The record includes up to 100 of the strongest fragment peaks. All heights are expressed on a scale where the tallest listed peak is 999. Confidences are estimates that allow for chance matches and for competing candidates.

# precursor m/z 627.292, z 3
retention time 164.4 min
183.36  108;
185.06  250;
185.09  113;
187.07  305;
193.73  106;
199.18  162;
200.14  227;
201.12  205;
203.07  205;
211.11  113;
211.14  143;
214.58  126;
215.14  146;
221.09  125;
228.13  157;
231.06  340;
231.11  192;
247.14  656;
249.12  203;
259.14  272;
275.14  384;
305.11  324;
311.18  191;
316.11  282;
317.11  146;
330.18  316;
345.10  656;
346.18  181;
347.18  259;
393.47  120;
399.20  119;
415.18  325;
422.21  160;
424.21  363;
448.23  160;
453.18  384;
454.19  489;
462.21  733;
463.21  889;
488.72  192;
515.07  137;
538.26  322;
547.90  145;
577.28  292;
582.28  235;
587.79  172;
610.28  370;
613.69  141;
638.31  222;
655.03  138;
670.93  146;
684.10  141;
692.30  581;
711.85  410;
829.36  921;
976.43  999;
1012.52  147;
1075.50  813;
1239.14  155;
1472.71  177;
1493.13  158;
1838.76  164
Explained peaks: a2 = 203.07, b2 = 231.06, DEA internal = 316.11, a3 = 317.11, b3 = 345.10, y7^2 = 415.18, y4 = 448.23, y8^2 = 488.72, y9^2 = 538.26, y5 = 577.28, y10^2 = 587.79, y11^2 = 638.31, y6 = 692.30, y12^2 = 711.85, y7 = 829.36, y8 = 976.43, y9 = 1075.50
Potential peptides:
1) DDNIFTVVFHDEAMAR (99%)
Monoisotopic mass: 1878.8570 Da
Cleavages seen: 11 of 15
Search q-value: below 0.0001
Residues whose order the peaks leave open: A13-R16

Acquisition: The sample under study is from Chlorobaculum tepidum TLS. Protease used: trypsin. The experiment used HCD for fragmentation.